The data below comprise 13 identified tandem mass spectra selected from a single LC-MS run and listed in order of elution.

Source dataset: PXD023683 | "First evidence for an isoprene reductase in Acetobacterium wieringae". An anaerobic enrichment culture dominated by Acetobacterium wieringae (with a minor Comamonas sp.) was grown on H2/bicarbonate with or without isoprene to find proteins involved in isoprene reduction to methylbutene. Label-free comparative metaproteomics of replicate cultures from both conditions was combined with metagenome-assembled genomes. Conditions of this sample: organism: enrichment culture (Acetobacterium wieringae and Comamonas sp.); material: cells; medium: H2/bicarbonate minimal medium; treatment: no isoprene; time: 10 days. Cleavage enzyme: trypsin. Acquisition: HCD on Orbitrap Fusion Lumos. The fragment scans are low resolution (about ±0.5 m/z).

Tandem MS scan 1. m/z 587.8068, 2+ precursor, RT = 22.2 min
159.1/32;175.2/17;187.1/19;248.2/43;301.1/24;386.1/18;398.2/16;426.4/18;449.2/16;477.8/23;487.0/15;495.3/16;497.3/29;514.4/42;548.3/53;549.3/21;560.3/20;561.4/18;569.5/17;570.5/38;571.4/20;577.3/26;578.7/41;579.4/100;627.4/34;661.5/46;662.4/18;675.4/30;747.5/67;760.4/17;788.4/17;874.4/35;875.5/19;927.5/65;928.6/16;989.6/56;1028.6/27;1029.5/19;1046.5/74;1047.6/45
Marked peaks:
ion	m/z
y2	248.2
b3	301.1
b4-NH3	398.2
y9 2+	495.3
b5-NH3	497.3
b5	514.4
y5	548.3
y5 M+1	549.3
precursor-H2O 2+	578.7
b6	627.4
y6	661.5
y6 M+1	662.4
y7	760.4
y8	874.4
y8 M+1	875.5
b9	927.5
b9 M+1	928.6
y9	989.6
b10	1028.6
b10 M+1	1029.5
y10	1046.5
y10 M+1	1047.6
Proposed peptides:
1. KGDNVIGNETK - 99%

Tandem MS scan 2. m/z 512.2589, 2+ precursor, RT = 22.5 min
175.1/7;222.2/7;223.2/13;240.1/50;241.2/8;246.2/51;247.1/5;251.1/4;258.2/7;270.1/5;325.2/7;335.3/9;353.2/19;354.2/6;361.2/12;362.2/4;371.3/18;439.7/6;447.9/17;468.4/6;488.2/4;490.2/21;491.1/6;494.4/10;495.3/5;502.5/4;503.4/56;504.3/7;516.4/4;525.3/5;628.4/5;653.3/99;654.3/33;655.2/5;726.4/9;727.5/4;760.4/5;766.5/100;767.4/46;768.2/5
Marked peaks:
ion	m/z
y1	175.1
b2-H2O	240.1
y2	246.2
b2	258.2
b3-H2O	353.2
y3	361.2
y3 M+1	362.2
b3	371.3
y7 2+	447.9
y4	490.2
y4 M+1	491.1
precursor-H2O 2+	503.4
b4-H2O	516.4
y5	653.3
y5 M+1	654.3
b6-H2O	760.4
y6	766.5
y6 M+1	767.4
Proposed peptides:
1. EKIYEDAR - 99%

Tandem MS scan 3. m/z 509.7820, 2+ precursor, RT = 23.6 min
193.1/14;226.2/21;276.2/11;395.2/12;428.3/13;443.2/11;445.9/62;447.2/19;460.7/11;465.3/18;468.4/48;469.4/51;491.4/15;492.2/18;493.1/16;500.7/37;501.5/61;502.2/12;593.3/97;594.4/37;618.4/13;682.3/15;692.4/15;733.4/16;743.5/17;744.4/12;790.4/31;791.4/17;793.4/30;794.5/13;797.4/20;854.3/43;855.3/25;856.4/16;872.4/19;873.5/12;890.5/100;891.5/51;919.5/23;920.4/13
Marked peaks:
ion	m/z
b2	226.2
y2	276.2
y8 2+	445.9
precursor-H2O 2+	500.7
y5	593.3
y5 M+1	594.4
y6	692.4
b7	743.5
y7	793.4
y7 M+1	794.5
b8	872.4
y8	890.5
y8 M+1	891.5
Proposed peptides:
1. KPTVPGYEK - 99%

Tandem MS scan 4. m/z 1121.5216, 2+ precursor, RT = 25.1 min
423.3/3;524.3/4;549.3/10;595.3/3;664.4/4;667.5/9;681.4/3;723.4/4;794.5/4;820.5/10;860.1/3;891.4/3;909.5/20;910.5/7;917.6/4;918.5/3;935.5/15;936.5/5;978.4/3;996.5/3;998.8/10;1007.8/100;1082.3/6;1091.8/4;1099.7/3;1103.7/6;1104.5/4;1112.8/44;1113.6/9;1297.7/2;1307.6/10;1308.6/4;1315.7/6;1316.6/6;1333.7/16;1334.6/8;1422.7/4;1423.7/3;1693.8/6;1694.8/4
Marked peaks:
ion	m/z
b4	423.3
b5	524.3
y5	549.3
b6	595.3
y6	664.4
y12 2+	667.5
b7	723.4
b8	794.5
y7	820.5
y16 2+	860.1
b9-H2O	891.4
b9	909.5
y8-H2O	917.6
y8	935.5
y8 M+1	936.5
b10-H2O	978.4
b10	996.5
y19 2+	1007.8
precursor-H2O 2+	1112.8
b13	1307.6
b13 M+1	1308.6
y12-H2O	1315.7
y12-NH3	1316.6
y12	1333.7
y12 M+1	1334.6
b14	1422.7
b14 M+1	1423.7
b16	1693.8
b16 M+1	1694.8
Proposed peptides:
1. IDGHTAQADSPVDDRDLSSSR - 99%

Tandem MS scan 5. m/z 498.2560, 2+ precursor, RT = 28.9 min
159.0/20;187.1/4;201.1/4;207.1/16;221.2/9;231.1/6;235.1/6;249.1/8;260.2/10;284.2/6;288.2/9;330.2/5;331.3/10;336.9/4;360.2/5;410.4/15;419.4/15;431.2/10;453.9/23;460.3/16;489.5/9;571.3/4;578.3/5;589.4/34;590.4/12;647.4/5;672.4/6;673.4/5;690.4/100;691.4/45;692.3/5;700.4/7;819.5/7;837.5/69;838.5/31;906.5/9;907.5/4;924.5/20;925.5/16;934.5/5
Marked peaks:
ion	m/z
b2	159.0
y2	260.2
b3-H2O	288.2
y3	331.3
y6-H2O 2+	336.9
y7-H2O 2+	410.4
y7 2+	419.4
y8-H2O 2+	453.9
y4	460.3
precursor-H2O 2+	489.5
y5-H2O	571.3
y5	589.4
y5 M+1	590.4
b6-H2O	647.4
y6-H2O	672.4
y6	690.4
y6 M+1	691.4
y7-H2O	819.5
y7	837.5
y7 M+1	838.5
y8-H2O	906.5
y8	924.5
Proposed peptides:
1. ASFTEEALK - 99%

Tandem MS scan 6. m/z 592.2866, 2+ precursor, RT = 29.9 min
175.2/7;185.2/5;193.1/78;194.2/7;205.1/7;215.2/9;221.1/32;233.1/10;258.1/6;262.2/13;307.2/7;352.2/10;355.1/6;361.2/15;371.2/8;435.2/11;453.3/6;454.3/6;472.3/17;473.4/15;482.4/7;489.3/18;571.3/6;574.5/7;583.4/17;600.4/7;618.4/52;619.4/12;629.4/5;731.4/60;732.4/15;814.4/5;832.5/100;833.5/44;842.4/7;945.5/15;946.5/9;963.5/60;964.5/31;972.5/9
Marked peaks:
ion	m/z
a2	193.1
b2	221.1
y2	262.2
b3	352.2
y3	361.2
b4-H2O	435.2
b4	453.3
y4-NH3	472.3
y8 2+	482.4
y4	489.3
precursor-H2O 2+	583.4
y5-H2O	600.4
y5	618.4
y5 M+1	619.4
y6	731.4
y6 M+1	732.4
y7-H2O	814.4
y7	832.5
y7 M+1	833.5
y8-H2O	945.5
y8	963.5
y8 M+1	964.5
Proposed peptides:
1. GYMTIEQVDK - 99%

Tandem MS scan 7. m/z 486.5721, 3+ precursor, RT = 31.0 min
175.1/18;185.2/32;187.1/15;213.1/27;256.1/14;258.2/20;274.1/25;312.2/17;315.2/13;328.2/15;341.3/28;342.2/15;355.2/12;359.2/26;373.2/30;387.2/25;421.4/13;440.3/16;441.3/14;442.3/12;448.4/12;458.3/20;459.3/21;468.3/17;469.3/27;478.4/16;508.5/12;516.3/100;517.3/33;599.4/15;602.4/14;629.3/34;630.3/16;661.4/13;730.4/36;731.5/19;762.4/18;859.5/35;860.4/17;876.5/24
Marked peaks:
ion	m/z
y1	175.1
a2	185.2
b2	213.1
y2	312.2
y5 2+	315.2
y10 3+	373.2
y7-H2O 2+	421.4
y3	459.3
y9 2+	508.5
y4	516.3
y4 M+1	517.3
b6	599.4
y5	629.3
y5 M+1	630.3
y6	730.4
y6 M+1	731.5
y7	859.5
y7 M+1	860.4
Proposed peptides:
1. DPETGVETLGFHR - 99%

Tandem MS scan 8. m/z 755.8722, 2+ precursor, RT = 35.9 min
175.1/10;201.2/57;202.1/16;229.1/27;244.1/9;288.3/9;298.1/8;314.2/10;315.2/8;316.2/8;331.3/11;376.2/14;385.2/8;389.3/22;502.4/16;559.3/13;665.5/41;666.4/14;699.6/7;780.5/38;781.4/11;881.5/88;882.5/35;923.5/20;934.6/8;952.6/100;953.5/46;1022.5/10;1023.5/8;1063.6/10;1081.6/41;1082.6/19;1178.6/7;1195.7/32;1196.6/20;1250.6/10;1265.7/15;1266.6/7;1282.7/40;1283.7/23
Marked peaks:
ion	m/z
y1	175.1
a2	201.2
b2	229.1
y2	288.3
b3-H2O	298.1
b3	316.2
y3	389.3
y4	502.4
b5	559.3
y5	665.5
y5 M+1	666.4
y6	780.5
y6 M+1	781.4
y7	881.5
y7 M+1	882.5
y8-H2O	934.6
y8	952.6
y8 M+1	953.5
y9-H2O	1063.6
y9	1081.6
y9 M+1	1082.6
y10-NH3	1178.6
y10	1195.7
y10 M+1	1196.6
y11-NH3	1265.7
y11-NH3 M+1	1266.6
y11	1282.7
y11 M+1	1283.7
Proposed peptides:
1. DLSNEATDYLTIR - 99%

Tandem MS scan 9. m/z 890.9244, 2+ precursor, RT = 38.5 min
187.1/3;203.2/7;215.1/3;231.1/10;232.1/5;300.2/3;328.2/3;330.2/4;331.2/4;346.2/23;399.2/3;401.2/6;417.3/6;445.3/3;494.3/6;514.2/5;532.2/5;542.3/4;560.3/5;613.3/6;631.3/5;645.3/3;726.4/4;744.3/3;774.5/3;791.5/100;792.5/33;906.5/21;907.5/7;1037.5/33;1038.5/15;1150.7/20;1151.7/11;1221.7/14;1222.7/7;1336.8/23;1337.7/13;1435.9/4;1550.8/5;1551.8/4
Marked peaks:
ion	m/z
a2	203.2
y2-NH3	215.1
b2	231.1
b3-H2O	328.2
y3	331.2
b3	346.2
a4	417.3
b4	445.3
y4	494.3
a5	532.2
b5-H2O	542.3
b5	560.3
b6-H2O	613.3
b6	631.3
b7-H2O	726.4
b7	744.3
y7-NH3	774.5
y7	791.5
y7 M+1	792.5
y8	906.5
y8 M+1	907.5
y9	1037.5
y9 M+1	1038.5
y10	1150.7
y10 M+1	1151.7
y11	1221.7
y11 M+1	1222.7
y12	1336.8
y12 M+1	1337.7
y13	1435.9
y14	1550.8
y14 M+1	1551.8
Proposed peptides:
1. TEDVDALMDPSLYVGR - 99%

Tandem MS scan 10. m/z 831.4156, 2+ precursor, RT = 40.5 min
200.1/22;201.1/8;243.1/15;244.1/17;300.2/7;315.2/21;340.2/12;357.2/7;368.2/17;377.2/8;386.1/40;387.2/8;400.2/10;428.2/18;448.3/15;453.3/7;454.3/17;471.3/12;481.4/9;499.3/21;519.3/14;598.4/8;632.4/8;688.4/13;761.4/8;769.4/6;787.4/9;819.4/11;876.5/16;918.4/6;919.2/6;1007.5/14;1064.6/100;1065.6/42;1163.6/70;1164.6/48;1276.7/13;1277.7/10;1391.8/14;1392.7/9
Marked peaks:
ion	m/z
b3	200.1
a4	243.1
b5-H2O	368.2
y3	377.2
b5	386.1
b5 M+1	387.2
y4	448.3
a6	471.3
b6-H2O	481.4
b6	499.3
y5	519.3
b7	598.4
y6	632.4
y7	761.4
b9-NH3	769.4
y8	876.5
y9	1007.5
y10	1064.6
y10 M+1	1065.6
y11	1163.6
y11 M+1	1164.6
y12	1276.7
y12 M+1	1277.7
y13	1391.8
y13 M+1	1392.7
Proposed peptides:
1. AAGADIVGMDELAAMVK - 99%

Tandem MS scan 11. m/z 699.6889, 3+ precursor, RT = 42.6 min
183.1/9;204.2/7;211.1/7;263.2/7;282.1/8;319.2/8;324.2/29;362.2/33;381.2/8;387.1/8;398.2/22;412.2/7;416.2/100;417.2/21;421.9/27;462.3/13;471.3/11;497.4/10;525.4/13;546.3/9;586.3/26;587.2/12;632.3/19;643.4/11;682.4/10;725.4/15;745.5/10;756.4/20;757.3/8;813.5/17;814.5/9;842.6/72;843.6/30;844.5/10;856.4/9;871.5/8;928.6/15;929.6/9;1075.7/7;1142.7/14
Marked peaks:
ion	m/z
b4	387.1
y8 2+	421.9
y4	462.3
y6	632.3
b8	725.4
y7	745.5
y8	842.6
y8 M+1	843.6
b9	856.4
Proposed peptides:
1. DGVDPIGAMGNDIPLAVLSDK - 90%

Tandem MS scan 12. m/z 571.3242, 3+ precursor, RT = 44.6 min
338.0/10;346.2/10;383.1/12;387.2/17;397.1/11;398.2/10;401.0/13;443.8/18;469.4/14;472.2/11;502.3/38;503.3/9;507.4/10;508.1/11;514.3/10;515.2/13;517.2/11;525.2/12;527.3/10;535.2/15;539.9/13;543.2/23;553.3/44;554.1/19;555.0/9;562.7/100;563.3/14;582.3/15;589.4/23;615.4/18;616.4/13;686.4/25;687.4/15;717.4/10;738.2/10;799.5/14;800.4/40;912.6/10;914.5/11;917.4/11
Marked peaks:
ion	m/z
y3	346.2
y5	502.3
y5 M+1	503.3
b6-H2O	582.3
y6	615.4
y7	686.4
y8	799.5
b8	800.4
y9	912.6
Proposed peptides:
1. NAEATIAELLALGVQAK - 90%

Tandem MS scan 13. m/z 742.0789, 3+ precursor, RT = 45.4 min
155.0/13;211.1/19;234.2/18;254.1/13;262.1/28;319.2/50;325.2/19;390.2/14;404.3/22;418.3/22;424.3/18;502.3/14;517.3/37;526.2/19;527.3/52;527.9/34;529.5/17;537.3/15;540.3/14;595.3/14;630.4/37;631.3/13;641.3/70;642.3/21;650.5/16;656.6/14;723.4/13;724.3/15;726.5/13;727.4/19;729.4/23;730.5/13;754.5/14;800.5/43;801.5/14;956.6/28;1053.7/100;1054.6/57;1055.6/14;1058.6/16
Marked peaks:
ion	m/z
a2	234.2
b2	262.1
b3	319.2
a4	390.2
y4	404.3
b4	418.3
y5	517.3
y11 2+	527.3
y6	630.4
y6 M+1	631.3
y13 2+	641.3
b7	727.4
y7	729.4
y7 M+1	730.5
y8	800.5
y8 M+1	801.5
y10	956.6
y11	1053.7
y11 M+1	1054.6
b10	1058.6
Proposed peptides:
1. NFGVPLVTDDIPGVAVIIGEAK - 99%